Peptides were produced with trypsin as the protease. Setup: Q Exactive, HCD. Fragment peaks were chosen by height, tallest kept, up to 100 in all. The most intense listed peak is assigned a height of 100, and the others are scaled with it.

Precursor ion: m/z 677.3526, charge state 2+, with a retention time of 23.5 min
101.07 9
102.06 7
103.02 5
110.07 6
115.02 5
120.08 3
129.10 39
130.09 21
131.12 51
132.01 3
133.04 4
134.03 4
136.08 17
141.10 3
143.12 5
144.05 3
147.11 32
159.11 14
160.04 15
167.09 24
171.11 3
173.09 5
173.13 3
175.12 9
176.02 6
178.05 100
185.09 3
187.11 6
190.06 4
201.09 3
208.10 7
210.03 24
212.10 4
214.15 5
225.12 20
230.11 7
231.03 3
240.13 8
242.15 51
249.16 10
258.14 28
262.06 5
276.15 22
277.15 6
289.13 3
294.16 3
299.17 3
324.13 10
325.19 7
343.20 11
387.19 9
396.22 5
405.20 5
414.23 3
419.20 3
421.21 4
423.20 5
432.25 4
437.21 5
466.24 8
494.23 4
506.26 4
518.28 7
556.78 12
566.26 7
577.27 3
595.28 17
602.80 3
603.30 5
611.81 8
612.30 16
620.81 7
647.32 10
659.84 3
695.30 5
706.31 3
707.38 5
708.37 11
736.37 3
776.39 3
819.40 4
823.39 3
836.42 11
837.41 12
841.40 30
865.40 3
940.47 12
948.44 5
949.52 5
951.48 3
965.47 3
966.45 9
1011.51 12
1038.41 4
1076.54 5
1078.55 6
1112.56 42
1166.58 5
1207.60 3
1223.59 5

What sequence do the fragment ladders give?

At charge 2+, a precursor m/z of 677.3526 gives a neutral mass of 1352.691 Da.

Beginning at water plus a proton (19.018), read the y ions from the C-terminus:
y1 147.11: +128.09 = K
y2 276.15: +129.04 = E
y3 405.20: +129.05 = E
y4 518.28: +113.08 = L/I
y5 647.32: +129.04 = E
y6 841.40: +194.08 = H(+57.02)
y7 940.47: +99.07 = V
y8 1011.51: +71.04 = A
y9 1112.56: +101.05 = T
Remainder from the last y ion to MH+: 241.14 = a gap consistent with L/I + Q

b ladder as read from the N-terminus, with a proton (1.007) as the base:
b2 242.15: +241.14 = a gap consistent with L/I + Q
b3 343.20: +101.05 = T
b4 414.23: +71.03 = A
b6 707.38: +293.15 = a gap consistent with H + R
b7 836.42: +129.04 = E
b8 949.52: +113.10 = L/I
b9 1078.55: +129.03 = E
b10 1207.60: +129.05 = E
MH+ less water exceeds the last b ion by 128.09, corresponding to K

Sequence with mass gaps: [gap 241.14]TAVH[Carbamidomethyl]ELEEK. Any L could be I.

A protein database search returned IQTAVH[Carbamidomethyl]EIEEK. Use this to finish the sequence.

IQ weighs 241.143, for the gap of 241.14.
Calculated mass 1352.694 Da; observed 1352.691 Da.

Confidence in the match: 90%
Annotated peaks:
101.07 → immonium Q
102.06 → immonium E
110.07 → immonium H
129.10 → y1-H2O
130.09 → y1-NH3
143.12 → int. AV-CO
147.11 → y1
171.11 → int. AV
173.09 → int. TA
212.10 → int. QT-H2O
214.15 → a2
225.12 → b2-NH3
230.11 → int. QT
242.15 → b2
258.14 → y2-H2O
276.15 → y2
294.16 → int. VH[Carbamidomethyl]
324.13 → int. H[Carbamidomethyl]E
325.19 → b3-H2O
343.20 → b3
387.19 → y3-H2O
396.22 → b4-H2O
405.20 → y3
414.23 → b4
419.20 → int. H[Carbamidomethyl]EI-H2O
421.21 → y6++
423.20 → int. VH[Carbamidomethyl]E
437.21 → int. H[Carbamidomethyl]EI
466.24 → int. TAVH[Carbamidomethyl]
494.23 → int. AVH[Carbamidomethyl]E
506.26 → y8++
518.28 → y4
556.78 → y9++
566.26 → int. H[Carbamidomethyl]EIE
611.81 → y10-H2O++
612.30 → y10-NH3++
620.81 → y10++
647.32 → y5
707.38 → b6
819.40 → b7-NH3
823.39 → y6-H2O
836.42 → b7
841.40 → y6
940.47 → y7
949.52 → b8
1011.51 → y8
1078.55 → b9
1112.56 → y9
1207.60 → b10
1223.59 → y10-NH3